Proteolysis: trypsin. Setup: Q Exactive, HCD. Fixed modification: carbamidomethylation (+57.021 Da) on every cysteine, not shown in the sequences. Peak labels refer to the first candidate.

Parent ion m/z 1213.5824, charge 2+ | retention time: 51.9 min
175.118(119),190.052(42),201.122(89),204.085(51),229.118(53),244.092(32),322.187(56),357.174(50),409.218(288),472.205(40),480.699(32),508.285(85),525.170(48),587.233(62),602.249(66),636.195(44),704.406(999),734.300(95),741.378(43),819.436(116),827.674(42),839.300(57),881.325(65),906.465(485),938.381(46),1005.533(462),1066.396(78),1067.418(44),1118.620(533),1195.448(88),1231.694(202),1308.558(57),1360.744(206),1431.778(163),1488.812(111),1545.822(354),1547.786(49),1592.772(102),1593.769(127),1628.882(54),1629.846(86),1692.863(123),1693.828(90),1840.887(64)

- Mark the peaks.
  y1 = 175.12 | y2 = 322.19 | y3 = 409.22 | y4 = 508.29 | y6 = 704.41 | y7 = 819.44 | y8 = 906.47 | y9 = 1005.53 | y10 = 1118.62 | y11 = 1231.69 | y12 = 1360.74 | y13 = 1431.78 | y14 = 1488.81 | y15 = 1545.82 | y16 = 1692.86 | b2 = 229.12 | b3 = 357.17 | b4 = 472.21 | b5 = 587.23 | b6 = 734.30 | b7 = 881.33 | b10 = 1066.40 | b11 = 1195.45 | b12 = 1308.56 | a2 = 201.12 | int(QD) = 244.09

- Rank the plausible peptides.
  DLQDDFM[Oxidation]GGAEIIVSDPVVSFR (prob. 0.99)

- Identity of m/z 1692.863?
  m/z 1692.863 is y16: the last 16 residues (MGGAEIIVSDPVVSFR), charge 1+.

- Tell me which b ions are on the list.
  b2, b3, b4, b5, b6, b7, b10, b11 and b12.

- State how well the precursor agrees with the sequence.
  The calculated m/z equals 1213.5808; accordingly, the error equals +1.3 ppm.

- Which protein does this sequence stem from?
  Elongation factor 2 (LOC104247157, A0A1U7YHJ7, Nicotiana sylvestris), residues 544 to 565; the same sequence is also encoded elsewhere (other genes: 5).